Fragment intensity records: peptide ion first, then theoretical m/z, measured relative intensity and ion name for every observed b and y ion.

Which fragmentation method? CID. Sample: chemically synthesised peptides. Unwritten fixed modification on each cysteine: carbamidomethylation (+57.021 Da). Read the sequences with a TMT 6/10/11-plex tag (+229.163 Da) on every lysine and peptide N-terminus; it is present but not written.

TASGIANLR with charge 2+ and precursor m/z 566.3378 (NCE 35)
175.119, 190 [y1]
288.203, 70 [y2]
331.218, 280 [b1]
365.714, 50 [y7^2]
402.255, 240 [b2]
473.283, 110 [y4]
489.287, 160 [b3]
546.308, 430 [b4]
586.367, 60 [y5]
643.389, 230 [y6]
659.393, 749 [b5]
730.430, 999 [b6]
801.458, 629 [y8]
844.473, 779 [b7]
957.557, 390 [b8]

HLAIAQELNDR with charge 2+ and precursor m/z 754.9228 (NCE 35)
290.146, 20 [y2]
323.661, 10 [y5^2]
367.229, 719 [b1]
368.239, 180 [b5^2]
387.691, 60 [y6^2]
404.189, 40 [y3]
432.269, 70 [b6^2]
479.751, 30 [y8^2]
480.313, 619 [b2]
496.790, 160 [b7^2]
517.273, 410 [y4]
551.350, 769 [b3]
553.332, 60 [b8^2]
610.353, 30 [b9^2]
646.315, 110 [y5]
664.434, 609 [b4]
667.867, 70 [b10^2]
735.471, 360 [b5]
774.374, 120 [y6]
845.411, 679 [y7]
863.530, 200 [b6]
958.495, 539 [y8]
992.573, 340 [b7]
1029.532, 999 [y9]
1105.657, 130 [b8]
1142.616, 769 [y10]
1219.700, 50 [b9]
1334.727, 480 [b10]

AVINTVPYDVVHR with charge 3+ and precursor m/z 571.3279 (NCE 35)
175.119, 10 [y1]
312.178, 20 [y2]
400.276, 70 [b2]
411.246, 30 [y3]
443.233, 999 [y7^2]
492.767, 60 [y8^2]
510.315, 30 [y4]
513.360, 60 [b3]
543.291, 100 [y9^2]
600.312, 20 [y10^2]
625.342, 30 [y5]
627.403, 100 [b4]
656.854, 20 [y11^2]
728.450, 340 [b5]
769.432, 20 [b12^2]
788.405, 30 [y6]
827.519, 330 [b6]
885.458, 919 [y7]
984.526, 10 [y8]

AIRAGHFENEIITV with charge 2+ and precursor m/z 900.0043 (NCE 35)
301.207, 10 [b1]
414.291, 10 [b2]
491.793, 20 [b7^2]
556.314, 80 [b8^2]
570.393, 20 [b3]
613.336, 90 [b9^2]
641.430, 40 [b4]
677.857, 759 [b10^2]
698.451, 20 [b5]
734.399, 789 [b11^2]
790.941, 999 [b12^2]
835.510, 60 [b6]
841.465, 240 [b13^2]
982.578, 30 [b7]
1111.621, 40 [b8]
1225.664, 10 [b9]
1354.707, 30 [b10]
1467.791, 30 [b11]
1580.875, 10 [b12]

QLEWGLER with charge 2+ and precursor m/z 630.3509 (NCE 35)
304.162, 20 [y2]
330.677, 110 [y5^2]
358.229, 330 [b1]
417.246, 10 [y3]
471.313, 210 [b2]
474.267, 90 [y4]
600.355, 999 [b3]
660.346, 879 [y5]
786.435, 200 [b4]
789.389, 210 [y6]
843.456, 420 [b5]
902.473, 440 [y7]
956.540, 330 [b6]
1085.583, 529 [b7]

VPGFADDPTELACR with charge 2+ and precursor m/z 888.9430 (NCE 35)
329.239, 230 [b1]
483.313, 10 [b3]
519.271, 60 [y4]
630.381, 30 [b4]
647.790, 10 [y11^2]
648.313, 10 [y5]
701.418, 20 [b5]
816.445, 210 [b6]
846.414, 999 [y7]
931.472, 569 [b7]
961.441, 230 [y8]
1076.468, 40 [y9]
1129.573, 10 [b9]
1147.505, 40 [y10]
1258.615, 40 [b10]
1294.573, 10 [y11]
1351.595, 20 [y12]
1371.699, 20 [b11]
1442.736, 10 [b12]
1448.647, 649 [y13]
1602.767, 10 [b13]

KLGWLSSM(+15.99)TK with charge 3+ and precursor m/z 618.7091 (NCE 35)
294.218, 59 [b1^2]
350.760, 118 [b2^2]
376.276, 294 [y1]
379.270, 235 [b3^2]
472.310, 999 [b4^2]
477.323, 353 [y2]
528.852, 705 [b5^2]
572.368, 411 [b6^2]
587.428, 118 [b1]
624.359, 59 [y3]
689.402, 176 [b8^2]
711.391, 176 [y4]
739.926, 118 [b9^2]
798.423, 353 [y5]
911.507, 118 [y6]
943.613, 59 [b4]
1056.697, 59 [b5]

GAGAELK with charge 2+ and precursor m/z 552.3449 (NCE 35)
287.192, 290 [b1]
345.223, 440 [y4^2]
358.229, 280 [b2]
373.734, 40 [y5^2]
376.276, 989 [y1]
409.253, 20 [y6^2]
415.250, 350 [b3]
486.287, 290 [b4]
489.360, 999 [y2]
615.330, 859 [b5]
618.402, 310 [y3]
689.440, 150 [y4]
728.414, 500 [b6]
746.461, 669 [y5]
817.498, 390 [y6]

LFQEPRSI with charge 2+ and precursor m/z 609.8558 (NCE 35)
236.648, 20 [y4^2]
343.254, 70 [b1]
472.288, 949 [y4]
490.323, 50 [b2]
500.793, 120 [b6^2]
544.309, 120 [b7^2]
618.381, 70 [b3]
729.389, 40 [y6]
747.424, 999 [b4]
876.457, 130 [y7]

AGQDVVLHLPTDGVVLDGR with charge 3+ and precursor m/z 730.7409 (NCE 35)
230.629, 43 [y4^2]
232.140, 65 [y2]
301.207, 22 [b1]
329.698, 22 [y6^2]
347.167, 33 [y3]
460.251, 54 [y4]
486.287, 11 [b3]
514.772, 22 [y10^2]
525.301, 793 [b8^2]
559.320, 43 [y5]
601.314, 152 [b4]
630.369, 33 [b10^2]
639.844, 76 [y12^2]
658.388, 33 [y6]
680.893, 76 [b11^2]
696.386, 43 [y13^2]
700.383, 109 [b5]
715.410, 271 [y7]
738.406, 119 [b12^2]
766.917, 22 [b13^2]
795.454, 65 [y15^2]
799.451, 206 [b6]
816.451, 43 [b14^2]
830.437, 43 [y8]
852.968, 22 [y16^2]
865.986, 54 [b15^2]
912.535, 478 [b7]
916.997, 33 [y17^2]
922.528, 119 [b16^2]
931.484, 54 [y9]
945.508, 11 [y18^2]
980.041, 326 [b17^2]
1008.552, 33 [b18^2]
1028.537, 999 [y10]
1049.594, 43 [b8]
1141.621, 109 [y11]
1162.678, 43 [b9]
1278.680, 33 [y12]